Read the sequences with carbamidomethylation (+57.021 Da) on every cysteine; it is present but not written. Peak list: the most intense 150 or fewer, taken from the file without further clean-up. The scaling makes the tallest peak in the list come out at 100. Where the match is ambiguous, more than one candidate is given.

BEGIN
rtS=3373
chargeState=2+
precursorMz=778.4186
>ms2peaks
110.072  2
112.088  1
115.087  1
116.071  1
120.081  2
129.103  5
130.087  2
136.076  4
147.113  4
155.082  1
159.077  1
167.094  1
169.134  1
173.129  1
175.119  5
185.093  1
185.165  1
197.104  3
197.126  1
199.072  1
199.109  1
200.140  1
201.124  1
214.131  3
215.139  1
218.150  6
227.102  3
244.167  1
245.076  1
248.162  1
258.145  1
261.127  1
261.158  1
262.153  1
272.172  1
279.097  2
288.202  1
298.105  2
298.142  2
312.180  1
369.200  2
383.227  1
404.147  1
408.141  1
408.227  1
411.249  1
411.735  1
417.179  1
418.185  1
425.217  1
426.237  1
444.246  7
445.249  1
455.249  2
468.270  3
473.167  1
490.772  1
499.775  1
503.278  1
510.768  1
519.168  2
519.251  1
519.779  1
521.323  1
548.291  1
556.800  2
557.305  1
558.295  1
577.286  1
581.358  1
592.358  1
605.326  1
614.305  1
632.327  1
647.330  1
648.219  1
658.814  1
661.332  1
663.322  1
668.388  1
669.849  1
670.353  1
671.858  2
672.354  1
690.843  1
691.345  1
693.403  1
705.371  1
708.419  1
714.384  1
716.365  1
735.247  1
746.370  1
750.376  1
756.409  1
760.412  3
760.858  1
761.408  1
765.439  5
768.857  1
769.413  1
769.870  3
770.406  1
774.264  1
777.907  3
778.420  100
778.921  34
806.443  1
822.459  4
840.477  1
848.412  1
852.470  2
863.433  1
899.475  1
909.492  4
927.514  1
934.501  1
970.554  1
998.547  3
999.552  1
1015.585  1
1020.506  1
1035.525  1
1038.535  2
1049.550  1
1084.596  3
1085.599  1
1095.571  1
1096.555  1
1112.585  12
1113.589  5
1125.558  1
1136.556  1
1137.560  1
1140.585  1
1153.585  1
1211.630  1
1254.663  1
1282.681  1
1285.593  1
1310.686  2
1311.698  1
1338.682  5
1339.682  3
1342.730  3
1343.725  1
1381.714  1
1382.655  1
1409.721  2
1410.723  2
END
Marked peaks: 112.088 = imm(R-NH3), 120.081 = imm(F), 129.103 = y(1)-H2O+, 130.087 = y(1)-NH3+, 147.113 = y(1)+, 159.077 = int(SA), 197.104 = b(2)-NH3+, 199.109 = int(PE-CO), 200.140 = y(2)-H2O+, 201.124 = y(2)-NH3+, 214.131 = b(2)+, 218.150 = y(2)+, 227.102 = int(PE), 298.142 = int(PEA), 411.735 = b(8)-H2O++, 426.237 = y(4)-H2O+, 444.246 = y(4)+, 445.249 = y(4)+ isotope, 455.249 = b(9)-H2O++, 490.772 = b(10)-H2O++, 499.775 = b(10)++, 521.323 = b(5)+, 548.291 = b(11)-NH3++, 556.800 = b(11)++, 557.305 = b(11)++ isotope, 558.295 = y(5)+, 592.358 = b(6)+, 605.326 = b(12)++, 661.332 = b(13)-NH3++, 669.849 = b(13)++, 670.353 = b(13)++ isotope, 671.858 = y(13)++, 693.403 = b(7)+, 705.371 = b(14)++, 716.365 = y(7)+, 769.413 = p-H2O++, 778.420 = p++, 778.921 = p++ isotope, 822.459 = b(8)-H2O+, 840.477 = b(8)+, 863.433 = y(8)+, 909.492 = b(9)-H2O+, 927.514 = b(9)+, 970.554 = a(10)+, 998.547 = b(10)+, 999.552 = b(10)+ isotope, 1035.525 = y(10)+, 1084.596 = a(11)+, 1085.599 = a(11)+ isotope, 1095.571 = b(11)-NH3+, 1112.585 = b(11)+, 1113.589 = b(11)+ isotope, 1310.686 = a(13)+, 1311.698 = a(13)+ isotope, 1338.682 = b(13)+, 1339.682 = b(13)+ isotope, 1342.730 = y(13)+, 1343.725 = y(13)+ isotope, 1409.721 = b(14)+, 1410.723 = b(14)+ isotope
What it could be:
* GRPPIATFSANPEAK (0.99)
Modified residues: none
Elemental formula: C69H110N20O21
Precursor mass error: +4.6 ppm
Cleavages seen: 11 of 14
From protein: E1A-binding protein p400 (EP400, Q96L91)
Protein's organism: Homo sapiens

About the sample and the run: Organism: Homo sapiens. The study examines how H3.3K27M oncohistones drive CREB5/ID1 expression to sustain stem-like states in diffuse intrinsic pontine glioma (DIPG) cells, and how CREB5 works with the chromatin remodeler BRG1. This dataset is an anti-Flag immunoprecipitation mass spectrometry experiment in DIPG cells, comparing a Flag-tagged bait with an empty vector control. The proteins underwent trypsin digestion. Acquired on Q Exactive HF with HCD.